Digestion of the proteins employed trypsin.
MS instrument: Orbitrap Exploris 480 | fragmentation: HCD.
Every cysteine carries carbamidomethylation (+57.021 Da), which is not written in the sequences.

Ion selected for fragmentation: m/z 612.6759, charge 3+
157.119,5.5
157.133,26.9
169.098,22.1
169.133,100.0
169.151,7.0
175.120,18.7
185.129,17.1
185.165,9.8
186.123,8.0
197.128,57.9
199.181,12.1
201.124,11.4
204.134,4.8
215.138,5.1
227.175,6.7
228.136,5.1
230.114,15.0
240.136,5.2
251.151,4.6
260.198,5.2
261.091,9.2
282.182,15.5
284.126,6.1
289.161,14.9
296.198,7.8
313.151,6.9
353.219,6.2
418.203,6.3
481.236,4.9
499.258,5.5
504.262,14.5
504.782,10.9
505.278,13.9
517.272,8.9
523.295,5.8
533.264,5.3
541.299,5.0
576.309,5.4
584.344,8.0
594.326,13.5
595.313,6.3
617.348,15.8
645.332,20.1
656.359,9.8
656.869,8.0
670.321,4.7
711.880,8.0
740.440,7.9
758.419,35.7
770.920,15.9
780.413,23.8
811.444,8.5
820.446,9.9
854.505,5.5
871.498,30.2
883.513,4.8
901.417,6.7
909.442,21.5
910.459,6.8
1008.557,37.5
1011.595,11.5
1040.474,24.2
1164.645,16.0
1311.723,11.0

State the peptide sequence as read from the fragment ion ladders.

Precursor (3+) at m/z 612.6759: neutral mass 1835.006 Da.

From a start of water plus a proton (19.018), the y ions read from the C-terminal end:
y1 175.120: +156.102 = R
y2 289.161: +114.041 = N
y3 418.203: +129.042 = E
y4 517.272: +99.069 = V
y5 645.332: +128.060 = Q
y6 758.419: +113.087 = L/I
y7 871.498: +113.079 = L/I
y8 1008.557: +137.059 = H
y ion 1164.645: +156.088 = a gap, perhaps R, or G + V
y ion 1311.723: +147.078 = F
Whole peptide (MH+) minus the last y ion: 524.29 = residues not identified by this step

The b series goes from the N-terminus, and its starting value is a proton (1.007):
b2 197.128: +196.121 = a gap, perhaps P + V
b3 296.198: +99.070 = V

From b 296.198, y 1311.723 and the neutral mass: 229.10 = a gap, perhaps Q + T

These singly charged ions give only part of the sequence: [gap 196.121]V[gap 229.10]F[gap 156.088]HLLQVENR. L is written for L/I.

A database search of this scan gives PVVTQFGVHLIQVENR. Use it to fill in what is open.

PV weighs 196.121, for the gap of 196.121.
TQ weighs 229.106, for the gap of 229.10.
GV weighs 156.090, for the gap of 156.088.
Its calculated mass is 1835.005 Da, and the precursor gives 1835.006.

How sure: almost certain
Assignments:
- 175.12: y1
- 289.16: y2
- 418.20: y3
- 517.27: y4
- 645.33: y5
- 758.42: y6
- 871.50: y7
- 1008.56: y8
- 504.78: y8^2
- 1164.65: y10
- 1311.72: y11
- 656.36: y11^2
- 770.92: y13^2
- 820.45: y14^2
- 197.13: b2
- 296.20: b3
- 499.26: y4-18
- 711.88: y12-17^2
- 811.44: b8-17
- 169.13: a2
- 199.18: LI-28 internal
- 201.12: VT internal
- 227.18: LI internal
- 228.14: QV internal
- 230.11: TQ internal
- 251.15: HL internal